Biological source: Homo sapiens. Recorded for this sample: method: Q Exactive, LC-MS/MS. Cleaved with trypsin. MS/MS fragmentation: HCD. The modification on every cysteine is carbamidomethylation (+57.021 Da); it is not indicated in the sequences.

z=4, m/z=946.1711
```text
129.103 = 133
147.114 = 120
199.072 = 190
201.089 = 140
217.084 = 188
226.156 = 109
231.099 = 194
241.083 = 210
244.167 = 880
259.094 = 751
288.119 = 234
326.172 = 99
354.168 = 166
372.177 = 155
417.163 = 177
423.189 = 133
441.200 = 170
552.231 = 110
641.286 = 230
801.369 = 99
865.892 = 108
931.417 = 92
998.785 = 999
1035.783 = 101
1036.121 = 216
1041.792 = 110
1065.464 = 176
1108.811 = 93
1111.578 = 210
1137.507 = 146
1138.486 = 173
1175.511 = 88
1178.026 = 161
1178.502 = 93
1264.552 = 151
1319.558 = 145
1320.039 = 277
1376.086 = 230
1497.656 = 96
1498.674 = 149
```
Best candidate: EEISEAEPGGGSLGDGRPPEESAHEMMEEEEEIPK
Probability: 60%
Observed mass: 3780.655 Da
Peak identities: 129.10 -> y1-18 | 147.11 -> y1 | 199.07 -> internal-SE-18 | 201.09 -> internal-EA | 217.08 -> internal-SE | 226.16 -> y2-18 | 231.10 -> a2 | 241.08 -> b2-18 | 244.17 -> y2 | 259.09 -> b2 | 288.12 -> internal-SEA | 354.17 -> b3-18 | 372.18 -> b3 | 417.16 -> internal-SEAE | 441.20 -> b4-18 | 641.29 -> b6-18 | 998.79 -> y28^3 | 1041.79 -> y29^3 | 1065.46 -> y30^3 | 1137.51 -> y32^3 | 1264.55 -> y10 | 1497.66 -> y28^2